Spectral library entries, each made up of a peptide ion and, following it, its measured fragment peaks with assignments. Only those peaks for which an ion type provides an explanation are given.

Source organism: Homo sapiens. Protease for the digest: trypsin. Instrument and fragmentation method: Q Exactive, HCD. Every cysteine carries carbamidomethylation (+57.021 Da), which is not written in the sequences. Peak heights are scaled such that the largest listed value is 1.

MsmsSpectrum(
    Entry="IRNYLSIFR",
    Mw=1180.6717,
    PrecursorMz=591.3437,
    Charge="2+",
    mz=[112.087, 120.081, 136.075, 158.092, 175.119, 253.166, 270.192, 305.160, 322.187, 367.208, 384.235, 435.271, 505.276, 522.303, 526.288, 530.269, 534.800, 547.298, 582.337, 582.831, 632.388, 635.386, 660.381, 719.417, 729.405, 747.413, 798.449, 832.502, 860.498, 895.467, 912.492, 979.570, 1007.565, 1051.566],
    intensity=[0.110, 0.439, 0.057, 0.195, 0.902, 0.577, 0.180, 0.442, 0.099, 0.121, 0.064, 0.060, 0.056, 0.302, 0.169, 0.083, 0.141, 0.084, 0.210, 0.364, 0.049, 0.291, 0.140, 0.050, 0.169, 0.357, 0.314, 0.378, 0.578, 0.113, 1.000, 0.371, 0.391, 0.353],
    ann=["imm. R-NH3", "imm. F", "imm. Y", "y1-NH3+", "y1+", "b2-NH3+", "b2+", "y2-NH3+", "y2+", "b3-NH3+", "b3+", "y3+", "y4-NH3+", "y4+", "y8-NH3++", "b4-NH3+", "y8++", "b4+", "parent-H2O++", "parent-NH3++", "a5+", "y5+", "b5+", "a6+", "b6-H2O+", "b6+", "y6+", "a7+", "b7+", "y7-NH3+", "y7+", "a8+", "b8+", "y8-NH3+"]
)
Assignment confidence: high

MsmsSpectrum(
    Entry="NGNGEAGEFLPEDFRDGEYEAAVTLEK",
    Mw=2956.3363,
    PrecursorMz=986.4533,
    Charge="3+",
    mz=[120.081, 129.102, 130.086, 136.075, 144.077, 147.113, 172.071, 187.071, 258.108, 258.145, 269.088, 276.155, 286.114, 301.114, 326.110, 334.139, 342.129, 343.136, 389.239, 405.176, 454.167, 455.150, 472.178, 490.288, 526.186, 589.354, 660.394, 731.428, 814.401, 814.902, 871.911, 976.454, 1041.504, 1115.040, 1199.566, 1208.069, 1243.589, 1336.619],
    intensity=[0.312, 0.478, 0.209, 0.186, 0.171, 0.425, 0.676, 0.243, 0.264, 0.434, 0.361, 0.438, 0.333, 0.168, 0.187, 0.333, 0.185, 0.391, 0.431, 0.165, 0.224, 0.386, 0.164, 1.000, 0.218, 0.280, 0.195, 0.231, 0.703, 0.818, 0.174, 0.169, 0.450, 0.439, 0.248, 0.522, 0.402, 0.177],
    ann=["imm. F", "y1-H2O+", "y1-NH3+", "imm. Y", "a2+", "y1+", "b2+", "int. GE", "int. GEA", "y2-H2O+", "b3-NH3+", "y2+", "b3+", "int. NGE", "b4-NH3+", "int. GEF", "int. PED", "b4+", "y3+", "int. AGEF", "b5-H2O+", "b5-NH3+", "b5+", "y4+", "b6-NH3+", "y5+", "y6+", "y7+", "y14++", "y14++ iso1", "y15++", "y17-NH3++", "y18++", "y19++", "y21-NH3++", "y21++", "y22++", "y24++"]
)
Assignment confidence: high

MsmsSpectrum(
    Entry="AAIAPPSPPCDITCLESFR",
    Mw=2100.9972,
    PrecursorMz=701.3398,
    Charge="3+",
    mz=[115.087, 120.081, 133.043, 141.102, 143.081, 157.097, 157.133, 169.097, 175.119, 185.092, 185.128, 195.113, 256.165, 262.085, 264.134, 282.144, 299.207, 322.187, 327.202, 353.182, 373.117, 406.190, 409.219, 424.255, 470.170, 538.261, 583.254, 590.329, 608.339, 636.282, 651.344, 699.311, 738.832, 747.837, 791.352, 811.374, 839.879, 879.401, 888.405, 912.422, 1025.505, 1077.502, 1140.533, 1300.563, 1397.617, 1494.669, 1581.700, 1678.755],
    intensity=[0.057, 0.040, 0.060, 0.045, 0.087, 0.043, 0.029, 0.077, 0.095, 0.064, 0.039, 0.056, 0.668, 0.042, 0.085, 0.255, 0.065, 0.042, 0.187, 0.042, 0.038, 0.038, 0.210, 0.038, 0.177, 0.277, 0.060, 0.028, 0.125, 0.037, 0.278, 0.153, 0.049, 1.000, 0.037, 0.430, 0.048, 0.035, 0.878, 0.729, 0.175, 0.039, 0.158, 0.089, 0.219, 0.138, 0.057, 0.050],
    ann=["a2+", "imm. F", "imm. C(cam)", "int. AP-CO", "b2+", "int. PS-CO", "int. AI-CO", "int. AP", "y1+", "int. PS", "int. AI", "int. PP", "b3+", "int. TC", "int. PPS-H2O", "int. PPS", "a4+", "y2+", "b4+", "int. APPS", "int. PCD", "y6++", "y3+", "b5+", "int. PPCD", "y4+", "int. PPCDI", "b7-H2O+", "b7+", "int. PPSPPC", "y5+", "y11++", "y12-H2O++", "y12++", "y13++", "y6+", "y14++", "y15-H2O++", "y15++", "y7+", "y8+", "b11+", "y9+", "y10+", "y11+", "y12+", "y13+", "y14+"]
)
Assignment confidence: high